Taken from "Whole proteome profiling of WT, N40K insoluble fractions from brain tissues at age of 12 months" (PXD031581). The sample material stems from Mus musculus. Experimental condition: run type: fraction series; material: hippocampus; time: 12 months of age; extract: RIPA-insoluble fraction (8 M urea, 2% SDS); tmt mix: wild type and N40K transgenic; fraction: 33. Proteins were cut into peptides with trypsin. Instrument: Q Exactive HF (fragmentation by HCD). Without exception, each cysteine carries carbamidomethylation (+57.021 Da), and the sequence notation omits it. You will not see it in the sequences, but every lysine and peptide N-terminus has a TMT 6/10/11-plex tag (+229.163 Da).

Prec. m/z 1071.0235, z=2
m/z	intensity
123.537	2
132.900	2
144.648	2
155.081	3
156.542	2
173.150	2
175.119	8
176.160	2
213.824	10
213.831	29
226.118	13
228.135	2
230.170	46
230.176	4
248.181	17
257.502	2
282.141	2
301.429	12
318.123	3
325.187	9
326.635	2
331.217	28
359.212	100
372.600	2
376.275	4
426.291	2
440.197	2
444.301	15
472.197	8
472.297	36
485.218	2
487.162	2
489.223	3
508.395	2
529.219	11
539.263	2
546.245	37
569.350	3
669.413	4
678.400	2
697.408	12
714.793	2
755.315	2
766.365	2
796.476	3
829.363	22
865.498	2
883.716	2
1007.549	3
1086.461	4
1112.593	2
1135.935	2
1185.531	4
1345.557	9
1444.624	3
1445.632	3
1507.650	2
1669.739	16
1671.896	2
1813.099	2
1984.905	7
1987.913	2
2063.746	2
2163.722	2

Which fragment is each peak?
175.119	y1 +R
489.223	y4 +PGC
546.245	y5 +G
829.363	y8 +GPE
1086.461	y11 +GAE
1185.531	y12 +V
1345.557	y13 +C
1444.624	y14 +V
1669.739	y16 +PQ
359.212	b1 +E
472.297	b2 +L
569.350	b3 +P
697.408	b4 +Q
796.476	b5 +V
1112.593	b8 +CVG
318.123	y2-17
472.197	y4-17
529.219	y5-17
755.315	y7-17
331.217	a1
444.301	a2
669.413	a4
155.081	internal GP
226.118	internal PQ
228.135	internal QV
325.187	internal PQV
485.218	internal PQVC
230.170	tag ion
1445.632	y14 iso1

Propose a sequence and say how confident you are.
ELPQVCVGAEGPEGPGCR (99%)